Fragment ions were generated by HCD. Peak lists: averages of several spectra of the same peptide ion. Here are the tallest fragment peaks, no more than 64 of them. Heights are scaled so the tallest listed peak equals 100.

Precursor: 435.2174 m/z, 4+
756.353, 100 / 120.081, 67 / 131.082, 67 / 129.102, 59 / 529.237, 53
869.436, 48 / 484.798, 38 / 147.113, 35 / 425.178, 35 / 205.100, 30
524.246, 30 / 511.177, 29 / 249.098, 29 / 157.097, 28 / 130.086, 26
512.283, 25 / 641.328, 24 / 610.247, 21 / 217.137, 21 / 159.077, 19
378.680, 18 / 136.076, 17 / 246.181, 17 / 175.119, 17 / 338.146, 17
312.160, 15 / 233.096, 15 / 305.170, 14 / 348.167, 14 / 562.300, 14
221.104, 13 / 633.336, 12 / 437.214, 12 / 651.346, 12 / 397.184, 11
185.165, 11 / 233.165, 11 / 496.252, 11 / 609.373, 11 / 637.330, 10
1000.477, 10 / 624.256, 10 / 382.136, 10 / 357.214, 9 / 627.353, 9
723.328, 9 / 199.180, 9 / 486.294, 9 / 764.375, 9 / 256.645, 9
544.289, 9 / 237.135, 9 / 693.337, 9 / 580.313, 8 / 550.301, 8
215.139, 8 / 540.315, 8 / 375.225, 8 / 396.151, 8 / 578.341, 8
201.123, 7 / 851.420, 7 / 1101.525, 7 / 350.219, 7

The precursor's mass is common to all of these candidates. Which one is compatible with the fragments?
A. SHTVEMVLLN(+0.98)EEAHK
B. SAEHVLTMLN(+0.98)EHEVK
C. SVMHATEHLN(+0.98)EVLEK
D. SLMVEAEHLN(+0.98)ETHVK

Selected: B, SAEHVLTMLN(+0.98)EHEVK.

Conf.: 99%
Fragment assignments:
- y1+, 147.113
- y2+, 246.181
- y3+, 375.225
- y4+, 512.283
- y4++, 256.645
- y5+, 641.328
- y6+, 756.353
- y6++, 378.680
- y8+, 1000.477
- y9+, 1101.525
- b2+, 159.077
- b4+, 425.178
- b5+, 524.246
- b6+, 637.330
- y1-H2O+, 129.102
- y1-NH3+, 130.086
- y3-H2O+, 357.214
- y5-H2O++, 312.160
- a2+, 131.082
- a4+, 397.184
- a5+, 496.252
- precursor++, 869.436
- int(TM-CO), 205.100
- int(LT), 215.139
- int(TM), 233.096
- int(HV), 237.135
- int(AEH), 338.146
- int(HVL), 350.219
- int(N(+0.98)EH), 382.136
- int(EHE), 396.151
- int(AEHV), 437.214
- int(N(+0.98)EHE), 511.177